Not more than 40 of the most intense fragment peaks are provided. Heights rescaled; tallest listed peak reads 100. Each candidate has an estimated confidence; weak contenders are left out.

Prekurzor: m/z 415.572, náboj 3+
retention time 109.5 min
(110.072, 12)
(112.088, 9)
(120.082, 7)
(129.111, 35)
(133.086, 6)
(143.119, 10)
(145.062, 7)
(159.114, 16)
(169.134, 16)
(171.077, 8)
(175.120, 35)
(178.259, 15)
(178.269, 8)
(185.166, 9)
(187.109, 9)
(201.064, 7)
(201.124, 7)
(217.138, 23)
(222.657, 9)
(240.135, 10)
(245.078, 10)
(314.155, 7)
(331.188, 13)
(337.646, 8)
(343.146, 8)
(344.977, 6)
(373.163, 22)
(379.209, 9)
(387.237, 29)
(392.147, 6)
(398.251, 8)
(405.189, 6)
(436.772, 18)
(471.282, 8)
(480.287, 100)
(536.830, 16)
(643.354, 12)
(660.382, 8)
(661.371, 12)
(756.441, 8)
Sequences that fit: {"DGLSVISELRR": "confident"}
Modified residues: none
Molecular formula: C52H93N17O18
Monoisotopic mass: 1243.6884 Da
Share of listed intensity explained: 51%
Bond coverage: 7 of 10
Protein match: Two-component response regulator protein (ragA, Q2KAN7)
Position in protein: 84-94
Protein's organism: Rhizobium etli
Observed mass: 1243.694 Da
Order not shown by the fragments: D1-G2, S7-E8, L9-R10
Peak identities: 112.088 immonium R-NH3 | 145.062 a2 | 159.114 int(SV-CO) | 175.120 y1 | 187.109 int(SV) | 201.124 int(LS) | 222.657 y3²⁺ | 387.237 y6²⁺ | 436.772 y7²⁺ | 471.282 y8-H2O²⁺ | 480.287 y8²⁺ | 536.830 y9²⁺ | 643.354 y5-NH3 | 660.382 y5 | 756.441 y6-NH3

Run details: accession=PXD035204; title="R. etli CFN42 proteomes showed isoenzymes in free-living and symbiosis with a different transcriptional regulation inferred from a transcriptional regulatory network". Biological source: Rhizobium etli CFN 42. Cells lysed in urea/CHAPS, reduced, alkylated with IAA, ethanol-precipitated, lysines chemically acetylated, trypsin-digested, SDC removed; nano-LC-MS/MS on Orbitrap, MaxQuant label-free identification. Digestion protease: trypsin. How were the spectra acquired? On LTQ, using HCD.